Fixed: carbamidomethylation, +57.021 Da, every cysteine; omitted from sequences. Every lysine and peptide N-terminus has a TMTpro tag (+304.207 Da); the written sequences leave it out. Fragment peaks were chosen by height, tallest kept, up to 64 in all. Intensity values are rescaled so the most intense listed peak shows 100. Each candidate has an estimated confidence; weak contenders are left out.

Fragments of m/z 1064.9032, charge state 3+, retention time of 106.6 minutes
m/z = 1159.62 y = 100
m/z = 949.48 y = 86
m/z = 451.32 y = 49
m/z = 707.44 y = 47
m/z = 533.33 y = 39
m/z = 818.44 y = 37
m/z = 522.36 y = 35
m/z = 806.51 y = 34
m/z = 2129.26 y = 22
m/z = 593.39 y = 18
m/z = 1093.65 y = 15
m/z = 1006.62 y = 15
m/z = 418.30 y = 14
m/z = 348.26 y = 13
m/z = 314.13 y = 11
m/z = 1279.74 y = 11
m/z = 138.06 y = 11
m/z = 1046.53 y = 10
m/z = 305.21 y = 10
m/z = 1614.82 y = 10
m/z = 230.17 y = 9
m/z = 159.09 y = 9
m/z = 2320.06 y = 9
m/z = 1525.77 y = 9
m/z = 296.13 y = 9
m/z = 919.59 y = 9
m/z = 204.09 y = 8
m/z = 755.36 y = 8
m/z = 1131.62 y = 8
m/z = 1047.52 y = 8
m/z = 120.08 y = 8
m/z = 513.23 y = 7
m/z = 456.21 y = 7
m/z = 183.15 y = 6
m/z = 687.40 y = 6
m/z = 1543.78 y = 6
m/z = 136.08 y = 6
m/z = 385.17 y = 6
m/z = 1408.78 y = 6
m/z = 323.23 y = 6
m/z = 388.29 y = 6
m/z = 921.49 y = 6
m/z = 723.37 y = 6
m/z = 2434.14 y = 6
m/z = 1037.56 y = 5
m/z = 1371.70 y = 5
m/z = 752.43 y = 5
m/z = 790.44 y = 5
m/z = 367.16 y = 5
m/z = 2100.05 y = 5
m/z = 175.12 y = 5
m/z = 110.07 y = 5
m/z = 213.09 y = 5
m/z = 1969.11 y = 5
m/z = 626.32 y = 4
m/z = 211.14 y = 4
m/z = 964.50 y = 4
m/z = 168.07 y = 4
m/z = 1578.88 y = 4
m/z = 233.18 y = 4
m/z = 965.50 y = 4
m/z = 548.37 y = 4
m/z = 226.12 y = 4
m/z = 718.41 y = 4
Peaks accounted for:
451.32,y1 +K
522.36,y2 +A
593.39,y3 +A
707.44,y4 +N
806.51,y5 +V
919.59,y6 +L
1006.62,y7 +S
1093.65,y8 +S
1279.74,y9 +W
1408.78,y10 +E
1578.88,y12 +GL
418.30,b1 +L
533.33,b2 +D
687.40,b4 +PG
818.44,b5 +M
949.48,b6 +M
1046.53,b7 +P
1159.62,b8 +L
1371.70,b10 +PD
1543.78,b12 +TA
1614.82,b13 +A
2100.05,b17
752.43,y11-H2O++
1525.77,b12-H2O
790.44,a5
921.49,a6
1131.62,a8
183.15,internal-PL-CO
211.14,internal-PL
213.09,internal-DP
296.13,internal-PDT-H2O
314.13,internal-PDT
385.17,internal-PDTA
456.21,internal-PDTAA
513.23,internal-PDTAAG
159.09,imm. W
305.21,whole tag
Ranking:
* LDPGMMPLPDTAAGLEWSSLVNAAK (prob. 0.99)
Modified residues: only the fixed ones
Molecular formula: C130[13C]14H232N30[15N]4O42S2
Share of listed intensity explained: 79%
Protein's organism: Rattus norvegicus
Observed mass: 3191.688 Da
Residues the ladder does not order: P3-G4, P9-D10, T11-A12, G14-L15

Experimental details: Sample: Rattus norvegicus. Recorded for this sample: material: hippocampus; time: young adult (8 weeks old at start); tmt mix: ethanol gavage and water gavage rats; fraction: 9. Peptides were produced with trypsin as the protease. The mass spectrometer was Q Exactive HF.